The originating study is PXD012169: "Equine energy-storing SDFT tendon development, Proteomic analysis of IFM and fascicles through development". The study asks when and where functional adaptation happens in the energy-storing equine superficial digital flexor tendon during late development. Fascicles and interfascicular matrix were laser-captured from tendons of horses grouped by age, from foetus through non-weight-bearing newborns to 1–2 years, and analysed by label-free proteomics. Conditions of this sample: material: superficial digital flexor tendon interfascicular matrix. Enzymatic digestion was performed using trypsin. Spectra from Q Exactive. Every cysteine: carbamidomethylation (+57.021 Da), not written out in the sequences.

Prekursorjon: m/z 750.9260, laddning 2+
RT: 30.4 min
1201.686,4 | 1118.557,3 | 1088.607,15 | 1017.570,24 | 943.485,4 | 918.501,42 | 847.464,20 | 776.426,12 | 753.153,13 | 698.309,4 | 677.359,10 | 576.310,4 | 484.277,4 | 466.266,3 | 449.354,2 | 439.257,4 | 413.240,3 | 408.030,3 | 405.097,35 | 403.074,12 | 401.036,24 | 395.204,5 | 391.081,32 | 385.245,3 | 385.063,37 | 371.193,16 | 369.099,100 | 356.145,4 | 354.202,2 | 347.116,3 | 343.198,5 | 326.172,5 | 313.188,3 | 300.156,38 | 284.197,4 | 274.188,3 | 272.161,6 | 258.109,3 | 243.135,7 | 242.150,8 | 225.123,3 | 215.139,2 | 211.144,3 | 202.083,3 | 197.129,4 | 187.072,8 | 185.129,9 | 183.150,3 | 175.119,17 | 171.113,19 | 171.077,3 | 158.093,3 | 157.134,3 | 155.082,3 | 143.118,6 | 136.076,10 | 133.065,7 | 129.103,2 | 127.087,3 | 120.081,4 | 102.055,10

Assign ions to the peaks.
175.119  y1 +R
274.188  y2 +V
576.310  y5 +SNT
677.359  y6 +T
776.426  y7 +V
847.464  y8 +A
918.501  y9 +A
1017.570  y10 +V
1088.607  y11 +A
1201.686  y12 +L
171.113  b2 +LG
300.156  b3 +E
413.240  b4 +L
484.277  b5 +A
158.093  y1-17
466.266  b5-18
143.118  a2
272.161  a3
385.245  a4
242.150  int. AVA
284.197  int. LAV
313.188  int. AVAA
343.198  int. AAVT
371.193  int. GELA
102.055  E immonium

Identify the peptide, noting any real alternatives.
LGELAVAAVTSNTVR
How sure: 0.99

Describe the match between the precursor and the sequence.
With a calculated m/z of 750.9227, the error comes to +4.5 ppm.

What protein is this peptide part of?
Tenascin XB (TNXB, A0A9L0RCA7), residues 3492 to 3506.